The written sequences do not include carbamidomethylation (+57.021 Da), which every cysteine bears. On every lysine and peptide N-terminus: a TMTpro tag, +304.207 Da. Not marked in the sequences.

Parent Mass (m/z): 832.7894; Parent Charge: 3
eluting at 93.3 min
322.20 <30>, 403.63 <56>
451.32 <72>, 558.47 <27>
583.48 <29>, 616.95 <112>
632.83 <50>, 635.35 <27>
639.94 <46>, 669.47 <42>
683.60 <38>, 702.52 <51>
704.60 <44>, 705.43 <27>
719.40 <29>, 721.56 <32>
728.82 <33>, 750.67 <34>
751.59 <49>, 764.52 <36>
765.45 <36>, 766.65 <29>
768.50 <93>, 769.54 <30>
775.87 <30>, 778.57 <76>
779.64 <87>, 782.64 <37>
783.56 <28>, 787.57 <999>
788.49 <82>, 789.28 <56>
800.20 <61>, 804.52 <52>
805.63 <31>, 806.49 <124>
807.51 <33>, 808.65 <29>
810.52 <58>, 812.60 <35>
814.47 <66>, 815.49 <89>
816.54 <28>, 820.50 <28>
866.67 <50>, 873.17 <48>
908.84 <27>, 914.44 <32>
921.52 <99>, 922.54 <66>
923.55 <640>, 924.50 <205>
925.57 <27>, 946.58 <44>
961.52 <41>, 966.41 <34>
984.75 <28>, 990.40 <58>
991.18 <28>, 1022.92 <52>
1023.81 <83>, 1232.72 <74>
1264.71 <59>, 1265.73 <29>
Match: SDVGFLPPFPTLDPEEK
Posterior probability: 90%
Calculated mass: 2495.3445 Da; Share of listed intensity explained: 58%; Cleavages seen: 6 of 16; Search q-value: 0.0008; Protein's organism: Homo sapiens; Neutral mass: 2495.346 Da
Ions assigned:
322.20 <30> [?], 403.63 <56> [?]
451.32 <72> [y1], 558.47 <27> [?]
583.48 <29> [?], 616.95 <112> [y8²⁺]
632.83 <50> [b9²⁺], 635.35 <27> [?]
639.94 <46> [?], 669.47 <42> [?]
683.60 <38> [?], 702.52 <51> [?]
704.60 <44> [?], 705.43 <27> [?]
719.40 <29> [?], 721.56 <32> [?]
728.82 <33> [?], 750.67 <34> [?]
751.59 <49> [?], 764.52 <36> [?]
765.45 <36> [?], 766.65 <29> [?]
768.50 <93> [?], 769.54 <30> [?]
775.87 <30> [?], 778.57 <76> [?]
779.64 <87> [b12-H2O²⁺], 782.64 <37> [?]
783.56 <28> [?], 787.57 <999> [y11²⁺]
788.49 <82> [?], 789.28 <56> [?]
800.20 <61> [?], 804.52 <52> [?]
805.63 <31> [?], 806.49 <124> [y4]
807.51 <33> [y4 M+1], 808.65 <29> [?]
810.52 <58> [b5], 812.60 <35> [?]
814.47 <66> [?], 815.49 <89> [?]
816.54 <28> [?], 820.50 <28> [?]
866.67 <50> [?], 873.17 <48> [?]
908.84 <27> [?], 914.44 <32> [?]
921.52 <99> [y5], 922.54 <66> [y5 M+1]
923.55 <640> [b6], 924.50 <205> [b6 M+1]
925.57 <27> [?], 946.58 <44> [?]
961.52 <41> [?], 966.41 <34> [?]
984.75 <28> [?], 990.40 <58> [?]
991.18 <28> [?], 1022.92 <52> [?]
1023.81 <83> [b16²⁺], 1232.72 <74> [y8]
1264.71 <59> [b9], 1265.73 <29> [b9 M+1]

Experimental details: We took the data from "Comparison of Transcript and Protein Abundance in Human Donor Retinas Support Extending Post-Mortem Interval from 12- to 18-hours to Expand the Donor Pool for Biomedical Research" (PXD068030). This one is from Homo sapiens. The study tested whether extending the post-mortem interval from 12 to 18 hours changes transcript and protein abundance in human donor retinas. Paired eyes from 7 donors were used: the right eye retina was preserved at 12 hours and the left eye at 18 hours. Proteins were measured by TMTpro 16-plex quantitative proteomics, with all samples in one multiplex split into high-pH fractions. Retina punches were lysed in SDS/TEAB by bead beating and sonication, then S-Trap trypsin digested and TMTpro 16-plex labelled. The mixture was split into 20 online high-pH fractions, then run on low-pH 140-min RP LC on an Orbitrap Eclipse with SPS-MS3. The sample: material: retina (macular punch inferior to fovea); mixed in multiplex: post-mortem interval 12 h and 18 h, 7 donors; fraction: high pH fraction 29% acetonitrile. Peptides were generated by digestion with trypsin. Instrument: Orbitrap Eclipse (fragmentation by CID). MS2 resolution: low (0.5 m/z tolerance).